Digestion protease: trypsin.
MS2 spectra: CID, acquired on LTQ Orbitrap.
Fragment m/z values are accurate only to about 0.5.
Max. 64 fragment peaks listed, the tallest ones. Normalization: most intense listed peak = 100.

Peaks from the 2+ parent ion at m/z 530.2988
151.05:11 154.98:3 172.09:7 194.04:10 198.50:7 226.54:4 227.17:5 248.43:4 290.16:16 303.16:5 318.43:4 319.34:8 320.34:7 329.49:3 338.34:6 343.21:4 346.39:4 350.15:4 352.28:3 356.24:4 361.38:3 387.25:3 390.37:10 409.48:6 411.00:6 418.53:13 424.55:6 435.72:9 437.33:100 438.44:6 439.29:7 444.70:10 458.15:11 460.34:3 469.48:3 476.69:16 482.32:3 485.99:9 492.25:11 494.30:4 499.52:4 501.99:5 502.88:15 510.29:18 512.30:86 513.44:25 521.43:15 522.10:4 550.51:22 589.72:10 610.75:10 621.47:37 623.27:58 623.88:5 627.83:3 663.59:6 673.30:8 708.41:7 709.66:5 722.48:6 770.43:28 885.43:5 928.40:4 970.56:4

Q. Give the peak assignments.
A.
290.16,y2 +DR
437.33,y3 +F
550.51,y4 +L
621.47,y5 +A
722.48,y6 +T
418.53,y7^2 +L
338.34,b3 +[-17.0265]-QLL
439.29,b4 +T
510.29,b5 +A
623.27,b6 +L
770.43,b7 +F
885.43,b8 +D
492.25,b5-H2O
482.32,a5
521.43,precursor-H2O^2
438.44,y3 iso1

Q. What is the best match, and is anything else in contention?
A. [-17.0265]-QLLTALFDR (prob. 99%)

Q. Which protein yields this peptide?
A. DUF2076 family protein (GFL91_20685, A0A8I2GQR2, Rhizobium leguminosarum), residues 7 to 15; it is shared, with other genes numbering 1.

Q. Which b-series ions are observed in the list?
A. b3, b4, b5, b6, b7 and b8.